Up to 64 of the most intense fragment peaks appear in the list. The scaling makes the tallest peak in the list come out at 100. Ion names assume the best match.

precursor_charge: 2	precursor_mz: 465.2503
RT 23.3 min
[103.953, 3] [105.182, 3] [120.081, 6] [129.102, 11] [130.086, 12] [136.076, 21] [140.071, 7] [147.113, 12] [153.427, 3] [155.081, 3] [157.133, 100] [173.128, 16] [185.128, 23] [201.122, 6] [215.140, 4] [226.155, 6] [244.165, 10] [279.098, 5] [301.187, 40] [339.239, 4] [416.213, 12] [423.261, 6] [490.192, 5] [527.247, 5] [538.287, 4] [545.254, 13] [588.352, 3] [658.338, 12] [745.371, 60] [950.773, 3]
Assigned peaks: 147.113 [y(1) +K]; 244.165 [y(2) +P]; 301.187 [y(3) +G]; 416.213 [y(4) +D]; 545.254 [y(5) +E]; 658.338 [y(6) +L]; 745.371 [y(7) +S]; 185.128 [b(2) +AL]; 129.102 [y(1)-H2O]; 130.086 [y(1)-NH3]; 226.155 [y(2)-H2O]; 527.247 [y(5)-H2O]; 157.133 [a(2)]; 155.081 [internal-GP]; 173.128 [internal-LS-CO]; 201.122 [internal-LS]
What it could be:
1. ALSLEDGPK, probability 99%
Elemental formula: C40H68N10O15
Calculated monoisotopic mass: 928.4866 Da
Matched intensity: 82%
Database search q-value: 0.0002
Protein match: Complement C5 isoform X1 (c5, A0A1S3PRG9)
Taxon: Salmo salar
Measured neutral mass: 928.486 Da
Residues whose order the peaks leave open: A1-L2

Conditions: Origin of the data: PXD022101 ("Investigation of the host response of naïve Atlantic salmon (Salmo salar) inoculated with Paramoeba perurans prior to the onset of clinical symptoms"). Taxon: Salmo salar. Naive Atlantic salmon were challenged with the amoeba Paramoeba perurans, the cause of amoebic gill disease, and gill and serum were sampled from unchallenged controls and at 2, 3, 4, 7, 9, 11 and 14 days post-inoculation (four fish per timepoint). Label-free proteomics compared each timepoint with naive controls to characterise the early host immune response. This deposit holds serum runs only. Conditions of this sample: material: blood serum. The peptides result from digestion with trypsin. Run on Q Exactive, fragmented with HCD.